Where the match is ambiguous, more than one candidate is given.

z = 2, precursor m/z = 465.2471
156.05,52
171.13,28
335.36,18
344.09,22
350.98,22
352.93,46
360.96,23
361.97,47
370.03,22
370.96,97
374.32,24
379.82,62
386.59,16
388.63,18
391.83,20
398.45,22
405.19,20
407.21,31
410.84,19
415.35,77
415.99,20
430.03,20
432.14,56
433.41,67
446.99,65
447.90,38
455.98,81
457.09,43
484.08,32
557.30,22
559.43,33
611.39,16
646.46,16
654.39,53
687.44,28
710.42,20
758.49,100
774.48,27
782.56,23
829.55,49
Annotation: {"y1 +H": 156.05, "y5": 654.39, "y6 +K": 782.56, "y6++": 391.83, "b3 +M(+15.99)KE": 405.19, "b5 +LQ": 646.46, "b6 +K": 774.48, "precursor-H2O++": 455.98}
Sequence: M(+15.99)KELQKH
ID confidence: very strong
Mods: oxidation on M1 | Elemental formula: C39H68N12O12S | Calculated monoisotopic mass: 928.4800 Da | Error: -0.4 ppm | Share of listed intensity explained: 20% | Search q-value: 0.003 | Source protein: Aconitate hydratase, mitochondrial (ACO2, A0A6J0T4R1) | Location: 777-783 | Residues the ladder does not order: L4-Q5

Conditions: The sample under study is from Pogona vitticeps. Peptides were produced with trypsin as the protease. Instrument for these spectra: Orbitrap Fusion Lumos. Fragment tolerance: 0.5 m/z.